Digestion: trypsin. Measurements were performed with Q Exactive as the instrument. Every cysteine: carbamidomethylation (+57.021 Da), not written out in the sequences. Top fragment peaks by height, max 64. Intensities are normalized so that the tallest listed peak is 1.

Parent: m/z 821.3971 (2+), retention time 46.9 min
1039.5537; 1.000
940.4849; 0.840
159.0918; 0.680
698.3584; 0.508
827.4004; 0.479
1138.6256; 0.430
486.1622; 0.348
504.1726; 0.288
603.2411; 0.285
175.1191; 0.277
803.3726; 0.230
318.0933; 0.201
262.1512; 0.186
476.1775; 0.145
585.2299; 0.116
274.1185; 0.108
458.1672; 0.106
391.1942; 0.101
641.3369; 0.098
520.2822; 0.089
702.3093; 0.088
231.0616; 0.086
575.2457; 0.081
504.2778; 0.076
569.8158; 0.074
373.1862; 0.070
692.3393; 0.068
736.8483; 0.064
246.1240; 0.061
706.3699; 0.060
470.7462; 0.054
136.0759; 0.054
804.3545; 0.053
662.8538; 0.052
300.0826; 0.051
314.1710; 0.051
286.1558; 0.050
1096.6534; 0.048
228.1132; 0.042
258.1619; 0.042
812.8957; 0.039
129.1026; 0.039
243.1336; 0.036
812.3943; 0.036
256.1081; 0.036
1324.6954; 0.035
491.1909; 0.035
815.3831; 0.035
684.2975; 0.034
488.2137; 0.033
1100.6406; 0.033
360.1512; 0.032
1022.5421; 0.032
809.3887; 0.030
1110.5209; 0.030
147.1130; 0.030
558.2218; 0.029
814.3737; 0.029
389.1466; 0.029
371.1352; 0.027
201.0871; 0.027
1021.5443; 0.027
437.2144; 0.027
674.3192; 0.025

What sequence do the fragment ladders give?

With a charge of 2+, the precursor at m/z 821.3971 amounts to 1640.780 Da as a neutral molecule.

For the y series, read from the C-terminus and start from water plus a proton (19.018):
y1 175.1191: +156.1013 = R
y2 262.1512: +87.0321 = S
y3 391.1942: +129.0430 = E
y4 504.2778: +113.0836 = L/I
y5 641.3369: +137.0591 = H
y6 698.3584: +57.0215 = G
y7 827.4004: +129.0420 = E
y8 940.4849: +113.0845 = L/I
y9 1039.5537: +99.0688 = V
y10 1138.6256: +99.0719 = V
y11 1324.6954: +186.0698 = W
Remainder from the last y ion to MH+: 317.09 = a gap (residues unknown)

b ions in order from the N-terminus, measured from a proton (1.007):
b2 231.0616: +230.0543 = a mass that would fit D + D
b3 318.0933: +87.0317 = S
b4 504.1726: +186.0793 = W
b5 603.2411: +99.0685 = V
b6 702.3093: +99.0682 = V

That gives <230.0543>SWVVLEGHLESR; these steps do not settle the rest. I and L are not distinguished.

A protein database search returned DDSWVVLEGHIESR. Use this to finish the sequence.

- DD: calculated 230.054, observed 230.0543
Total: 1640.779 Da calculated, 1640.780 Da from the precursor.

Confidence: 0.99
Fragment assignments: 159.0918 (imm W) | 175.1191 (y1) | 231.0616 (b2) | 243.1336 (internal LE) | 246.1240 (internal SW-CO) | 256.1081 (internal SW-H2O) | 258.1619 (internal WV-CO) | 262.1512 (y2) | 274.1185 (internal SW) | 286.1558 (internal WV) | 300.0826 (b3-H2O) | 318.0933 (b3) | 371.1352 (internal DSW-H2O) | 373.1862 (y3-H2O) | 389.1466 (internal DSW) | 391.1942 (y3) | 437.2144 (internal LEGH) | 470.7462 (y8^2+) | 476.1775 (a4) | 486.1622 (b4-H2O) | 488.2137 (internal DSWV) | 504.1726 (b4) | 504.2778 (y4) | 520.2822 (y9^2+) | 569.8158 (y10^2+) | 575.2457 (a5) | 585.2299 (b5-H2O) | 603.2411 (b5) | 641.3369 (y5) | 662.8538 (y11^2+) | 674.3192 (a6) | 684.2975 (b6-H2O) | 698.3584 (y6) | 702.3093 (b6) | 706.3699 (y12^2+) | 809.3887 (y7-H2O) | 812.3943 (p-H2O^2+) | 812.8957 (p-H2O^2+ isotope) | 827.4004 (y7) | 940.4849 (y8) | 1021.5443 (y9-H2O) | 1022.5421 (y9-H2O isotope) | 1039.5537 (y9) | 1138.6256 (y10) | 1324.6954 (y11)